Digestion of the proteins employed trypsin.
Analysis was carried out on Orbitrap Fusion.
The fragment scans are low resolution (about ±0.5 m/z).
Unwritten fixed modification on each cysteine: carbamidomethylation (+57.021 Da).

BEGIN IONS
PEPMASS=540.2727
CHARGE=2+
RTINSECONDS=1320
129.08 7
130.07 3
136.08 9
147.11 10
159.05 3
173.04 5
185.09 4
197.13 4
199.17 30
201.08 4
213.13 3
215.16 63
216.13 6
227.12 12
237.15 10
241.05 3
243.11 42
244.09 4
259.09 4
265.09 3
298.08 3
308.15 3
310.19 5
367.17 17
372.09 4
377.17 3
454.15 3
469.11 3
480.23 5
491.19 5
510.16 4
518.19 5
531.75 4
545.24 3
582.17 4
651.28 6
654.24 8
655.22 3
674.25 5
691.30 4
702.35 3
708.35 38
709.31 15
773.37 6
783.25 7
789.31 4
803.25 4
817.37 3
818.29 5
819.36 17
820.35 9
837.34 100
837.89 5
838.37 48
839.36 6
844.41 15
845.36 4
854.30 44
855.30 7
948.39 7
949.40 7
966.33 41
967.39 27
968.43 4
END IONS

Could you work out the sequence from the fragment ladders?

The precursor m/z of 540.2727 at charge 2+ translates to a neutral mass of 1078.531 Da.

Take water plus a proton (19.018) as the start and read the y series from the C-terminus:
y1 147.11: +128.09 = K/Q
y2 310.19: +163.08 = Y
y3 367.17: +56.98 = G
y4 480.23: +113.06 = L/I
y6 651.28: +171.05 = a gap that may be G + N (this step gives no order)
y7 708.35: +57.07 = G
y8 837.34: +128.99 = E
y9 966.33: +128.99 = E
From the final y ion to the whole peptide (MH+): 113.21 = L/I

b series, read from the N-terminus, starting from a proton (1.007):
b2 243.11: +242.10 = a gap that may be E + L/I, or K/Q + N (this step gives no order)
b3 372.09: +128.98 = E

From these steps alone: LEEG[171.05 Da]LGY(K/Q). Leu and Ile weigh the same, so both are written L.

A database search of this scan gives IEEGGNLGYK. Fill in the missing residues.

Gap 171.05 -> GN (171.064)
Calculated mass 1078.529 Da; observed 1078.531 Da.

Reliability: confident
Peaks accounted for:
147.11	y1 +K
310.19	y2 +Y
367.17	y3 +G
480.23	y4 +L
651.28	y6 +GN
708.35	y7 +G
837.34	y8 +E
966.33	y9 +E
243.11	b2 +IE
372.09	b3 +E
129.08	y1-H2O
691.30	y7-NH3
819.36	y8-H2O
948.39	y9-H2O
582.17	b6-H2O
215.16	a2
136.08	imm Y
709.31	y7 iso1
967.39	y9 iso1